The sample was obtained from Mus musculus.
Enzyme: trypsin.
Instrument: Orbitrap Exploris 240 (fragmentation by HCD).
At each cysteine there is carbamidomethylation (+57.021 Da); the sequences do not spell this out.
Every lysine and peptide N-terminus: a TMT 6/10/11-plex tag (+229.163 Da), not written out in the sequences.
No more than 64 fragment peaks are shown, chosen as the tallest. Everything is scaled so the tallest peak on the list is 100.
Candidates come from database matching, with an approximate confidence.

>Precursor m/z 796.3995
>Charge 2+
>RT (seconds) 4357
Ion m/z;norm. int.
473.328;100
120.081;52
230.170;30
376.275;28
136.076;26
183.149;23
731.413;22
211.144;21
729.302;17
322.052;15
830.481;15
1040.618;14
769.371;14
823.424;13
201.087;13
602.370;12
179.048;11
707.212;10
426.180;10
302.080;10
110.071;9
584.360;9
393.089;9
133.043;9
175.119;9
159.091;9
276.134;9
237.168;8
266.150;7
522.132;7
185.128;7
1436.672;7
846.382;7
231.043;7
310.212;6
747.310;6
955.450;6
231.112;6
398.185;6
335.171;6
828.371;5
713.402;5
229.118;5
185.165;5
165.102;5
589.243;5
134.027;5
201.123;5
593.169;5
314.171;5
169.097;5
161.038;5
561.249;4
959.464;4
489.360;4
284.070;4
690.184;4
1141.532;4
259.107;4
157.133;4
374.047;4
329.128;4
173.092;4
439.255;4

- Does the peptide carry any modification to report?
  No.

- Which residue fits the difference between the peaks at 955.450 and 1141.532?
  The gap comes to 186.082. The residue that fits is tryptophan (W), residue mass 186.079.

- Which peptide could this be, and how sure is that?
  #1 YNFDWWYLR [highly likely, 95%]

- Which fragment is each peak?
  imm(F) 120.081 | imm(Y) 136.076 | imm(W) 159.091 | y_1 175.119 | tag ion 230.170 | b_4 769.371 | y_5 823.424 | b_5 955.450 | b_6 1141.532

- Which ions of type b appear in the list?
  b4, b5 and b6.

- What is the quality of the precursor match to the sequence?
  Taking 796.3984 as the calculated m/z, the error equals +1.4 ppm.

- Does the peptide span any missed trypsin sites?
  No, none.

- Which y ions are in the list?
  y1 and y5.